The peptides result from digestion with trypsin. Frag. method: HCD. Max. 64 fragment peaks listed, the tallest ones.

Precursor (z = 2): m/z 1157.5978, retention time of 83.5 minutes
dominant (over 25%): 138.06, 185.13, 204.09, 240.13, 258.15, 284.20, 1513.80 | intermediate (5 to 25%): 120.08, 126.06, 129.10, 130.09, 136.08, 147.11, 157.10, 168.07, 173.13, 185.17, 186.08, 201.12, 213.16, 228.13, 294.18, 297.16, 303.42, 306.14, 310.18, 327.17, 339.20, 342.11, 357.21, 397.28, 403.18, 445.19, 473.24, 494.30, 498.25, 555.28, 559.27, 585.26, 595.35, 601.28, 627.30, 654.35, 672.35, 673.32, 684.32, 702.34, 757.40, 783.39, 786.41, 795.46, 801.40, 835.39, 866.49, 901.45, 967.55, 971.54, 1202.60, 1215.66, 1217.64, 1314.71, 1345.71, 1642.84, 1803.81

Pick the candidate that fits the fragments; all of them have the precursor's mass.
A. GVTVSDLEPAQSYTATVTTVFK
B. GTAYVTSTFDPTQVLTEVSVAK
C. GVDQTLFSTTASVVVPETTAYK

GVTVSDLEPAQSYTATVTTVFK, listed as A. Looking at matched b and y ions, we get 18 for A, 1 for B and 3 for C.

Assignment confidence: 99%
Explained peaks:
immonium F: 120.08
a2: 129.10
y1-NH3: 130.09
immonium Y: 136.08
y1: 147.11
b2: 157.10
VT-CO internal: 173.13
VT internal: 201.12
b3-H2O: 240.13
b3: 258.15
y2: 294.18
PAQ internal: 297.16
b4-H2O: 339.20
b4: 357.21
TVSD internal: 403.18
SDLE internal: 445.19
y4: 494.30
b6: 559.27
y5: 595.35
b7-H2O: 654.35
b7: 672.35
y14++: 757.40
b8-H2O: 783.39
y7: 795.46
b8: 801.40
y8: 866.49
y9: 967.55
y11: 1217.64
y12: 1345.71
y14: 1513.80
y15: 1642.84